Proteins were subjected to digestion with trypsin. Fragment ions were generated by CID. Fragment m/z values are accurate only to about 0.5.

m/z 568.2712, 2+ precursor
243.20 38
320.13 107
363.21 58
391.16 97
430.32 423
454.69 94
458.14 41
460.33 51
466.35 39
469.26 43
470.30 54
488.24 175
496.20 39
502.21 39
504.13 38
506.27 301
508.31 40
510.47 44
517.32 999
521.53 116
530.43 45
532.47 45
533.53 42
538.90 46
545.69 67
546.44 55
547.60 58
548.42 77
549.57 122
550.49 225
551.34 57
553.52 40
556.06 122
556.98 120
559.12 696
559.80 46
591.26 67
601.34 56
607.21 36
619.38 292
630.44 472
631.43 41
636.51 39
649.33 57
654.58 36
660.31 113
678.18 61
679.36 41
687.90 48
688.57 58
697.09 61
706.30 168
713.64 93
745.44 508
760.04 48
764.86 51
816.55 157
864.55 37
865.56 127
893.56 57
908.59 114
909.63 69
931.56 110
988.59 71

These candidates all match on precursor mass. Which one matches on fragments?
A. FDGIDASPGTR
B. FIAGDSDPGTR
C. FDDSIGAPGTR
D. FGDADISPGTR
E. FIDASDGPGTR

Result: D, FGDADISPGTR.

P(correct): 0.99
Ion assignments: 320.13 -> b3; 363.21 -> a4; 391.16 -> b4; 430.32 -> y4; 466.35 -> y9^2; 488.24 -> b5-H2O; 506.27 -> b5; 517.32 -> y5; 559.12 -> p-H2O^2; 601.34 -> b6-H2O; 619.38 -> b6; 630.44 -> y6; 631.43 -> y6 13C; 706.30 -> b7; 745.44 -> y7; 816.55 -> y8; 931.56 -> y9; 988.59 -> y10